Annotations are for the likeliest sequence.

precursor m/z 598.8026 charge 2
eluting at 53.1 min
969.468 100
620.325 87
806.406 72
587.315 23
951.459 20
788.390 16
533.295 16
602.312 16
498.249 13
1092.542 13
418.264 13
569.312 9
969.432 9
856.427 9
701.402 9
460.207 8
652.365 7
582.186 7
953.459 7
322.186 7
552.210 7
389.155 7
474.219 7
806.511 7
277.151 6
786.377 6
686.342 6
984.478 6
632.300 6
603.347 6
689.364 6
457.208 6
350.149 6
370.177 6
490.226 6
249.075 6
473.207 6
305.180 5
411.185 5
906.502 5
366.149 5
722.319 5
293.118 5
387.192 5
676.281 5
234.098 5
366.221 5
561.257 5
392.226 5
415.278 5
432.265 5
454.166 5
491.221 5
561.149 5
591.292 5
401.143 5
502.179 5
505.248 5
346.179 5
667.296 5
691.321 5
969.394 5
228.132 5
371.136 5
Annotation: 305.180 (y3), 418.264 (y4), 533.295 (y5), 620.325 (y6), 806.406 (y7), 969.468 (y8), 228.132 (b2), 602.312 (y6-H2O), 788.390 (y7-H2O), 951.459 (y8-H2O), 350.149 (internal YW), 552.210 (internal YWSD)
Proposed sequence: NIYWSDLGTK
Match probability: 99%
Mods: none
Intensity explained: 52%
Bonds covered: 6 of 9
Measured neutral mass: 1195.591 Da
Residues the ladder does not order: N1-I2, G8-K10

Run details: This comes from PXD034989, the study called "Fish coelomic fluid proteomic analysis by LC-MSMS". Proteolysis was carried out with trypsin. The instrument in this experiment was timsTOF Pro.